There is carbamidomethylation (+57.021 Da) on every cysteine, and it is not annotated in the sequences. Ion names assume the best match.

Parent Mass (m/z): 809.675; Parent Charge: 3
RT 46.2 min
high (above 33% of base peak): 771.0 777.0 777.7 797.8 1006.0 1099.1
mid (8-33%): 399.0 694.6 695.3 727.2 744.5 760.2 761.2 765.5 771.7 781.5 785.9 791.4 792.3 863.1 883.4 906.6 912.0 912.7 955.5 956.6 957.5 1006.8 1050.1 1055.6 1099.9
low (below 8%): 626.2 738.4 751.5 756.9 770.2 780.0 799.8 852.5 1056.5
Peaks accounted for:
m/z 626.2: y5
m/z 694.6: y12(2+)
m/z 883.4: y15(2+) +PLS(ph)
m/z 912.0: y16(2+) +G
m/z 955.5: y17(2+) +S
m/z 1006.0: y18(2+) +T
m/z 1055.6: y19(2+) +V
m/z 1099.1: y20(2+) +S
m/z 761.2: b21(3+)
m/z 785.9: y14-H3PO4(2+)
m/z 863.1: y16-H3PO4(2+)
m/z 906.6: y17-H3PO4(2+)
m/z 1050.1: y20-H3PO4(2+)
m/z 852.5: b17-H3PO4(2+)
m/z 777.0: prec-H3PO4(3+)
First choice: TESVTSGPLS(ph)PEGS(ph)PSKS(ph)PSKK
Certainty: weak, 50%
Next best: TESVTSGPLS(ph)PEGS(ph)PSKSPS(ph)KK - very weak, 15%; TESVTSGPLS(ph)PEGSPS(ph)KS(ph)PSKK - very weak, 10%
Same sequence; the site is what is uncertain.

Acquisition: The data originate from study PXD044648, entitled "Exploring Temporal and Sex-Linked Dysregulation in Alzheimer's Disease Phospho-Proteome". The sample analysed here came from Mus musculus. Sample conditions: material: hippocampus; time: 9 months of age; extract: TiO2-enriched phosphopeptides. Proteolysis: trypsin. Fragmentation by CID; spectra measured on LTQ Orbitrap Elite. Fragment m/z values are accurate only to about 0.5.